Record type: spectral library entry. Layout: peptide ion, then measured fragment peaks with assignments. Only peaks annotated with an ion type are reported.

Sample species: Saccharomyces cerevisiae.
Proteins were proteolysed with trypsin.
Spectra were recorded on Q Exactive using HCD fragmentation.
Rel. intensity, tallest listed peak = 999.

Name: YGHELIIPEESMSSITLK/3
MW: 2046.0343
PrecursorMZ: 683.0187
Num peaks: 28
147.113 170 y1+
199.108 322 int PE-CO
227.102 402 int PE
260.197 67 y2+
324.229 34 int IIP
356.144 280 int PEE
358.150 56 b3+
361.244 245 y3+
380.191 34 int HEL
443.176 54 int PEES
462.251 39 b8++
474.326 37 y4+
487.190 265 b4+
561.359 50 y5+
572.281 56 a5+
600.276 479 b5+
602.297 50 y11-H2O++
611.302 484 y11++
648.396 310 y6+
713.360 999 b6+
779.432 146 y7+
798.447 139 a7+
826.447 598 b7+
866.466 269 y8+
995.513 387 y9+
1052.538 39 b9+
1124.549 165 y10+
1221.594 306 y11+
Confidence: confident, 99%